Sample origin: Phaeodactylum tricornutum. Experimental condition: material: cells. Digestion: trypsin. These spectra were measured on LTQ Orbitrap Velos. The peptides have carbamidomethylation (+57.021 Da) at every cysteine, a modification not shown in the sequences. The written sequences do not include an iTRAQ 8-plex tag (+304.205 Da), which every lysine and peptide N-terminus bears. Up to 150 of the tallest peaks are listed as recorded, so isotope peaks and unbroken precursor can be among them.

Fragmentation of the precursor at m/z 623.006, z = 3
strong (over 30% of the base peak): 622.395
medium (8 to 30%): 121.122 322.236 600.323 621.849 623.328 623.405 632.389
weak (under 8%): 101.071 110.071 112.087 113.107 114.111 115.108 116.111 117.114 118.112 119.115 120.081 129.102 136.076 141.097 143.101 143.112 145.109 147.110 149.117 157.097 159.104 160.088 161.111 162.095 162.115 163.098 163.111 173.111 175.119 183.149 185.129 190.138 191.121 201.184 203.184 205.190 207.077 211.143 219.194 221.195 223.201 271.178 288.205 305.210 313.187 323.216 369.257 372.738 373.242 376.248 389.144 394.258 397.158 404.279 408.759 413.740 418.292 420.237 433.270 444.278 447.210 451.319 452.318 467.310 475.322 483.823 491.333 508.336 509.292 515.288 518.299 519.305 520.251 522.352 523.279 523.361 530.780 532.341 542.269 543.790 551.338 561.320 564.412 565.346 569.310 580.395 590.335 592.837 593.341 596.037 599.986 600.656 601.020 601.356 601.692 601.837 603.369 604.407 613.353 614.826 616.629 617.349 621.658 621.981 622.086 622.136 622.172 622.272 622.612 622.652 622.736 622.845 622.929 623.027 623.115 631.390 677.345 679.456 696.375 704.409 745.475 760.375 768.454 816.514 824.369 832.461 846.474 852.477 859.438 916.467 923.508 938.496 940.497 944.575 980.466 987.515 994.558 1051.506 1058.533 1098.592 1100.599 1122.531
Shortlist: {"DVILAAGVM(ox)NQM(ox)LR": "99%"}
PTMs: oxidation on M9 and oxidation on M12 | Molecular formula: C72[13C]7H139N22[15N]O24S2 | Explained intensity: 22% | Bond coverage: 11 of 13 | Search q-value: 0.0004 | Protein: Importin alpha (PTTT1_LOCUS40045, A0A8J9SBH3) | Protein positions: 48-61 | Neutral mass: 1865.996 Da | Order not shown by the fragments: N10-M12
Annotation:
immonium Q 101.071
immonium R-NH3 112.087
reporter ion 113.107
reporter ion 114.111
reporter ion 115.108
reporter ion 116.111
reporter ion 117.114
reporter ion 118.112
reporter ion 119.115
reporter ion 121.122
y1 175.119
y2-NH3 271.178
y2 288.205
cleaved tag 305.210
b1 420.237
b2 519.305
a3 604.407
b3 632.389
y5 677.345
b4 745.475
y6-CH4SO 760.375
b5 816.514
y6 824.369
y8-CH4SO 916.467
b7 944.575
y8 980.466
y9 1051.506
y10 1122.531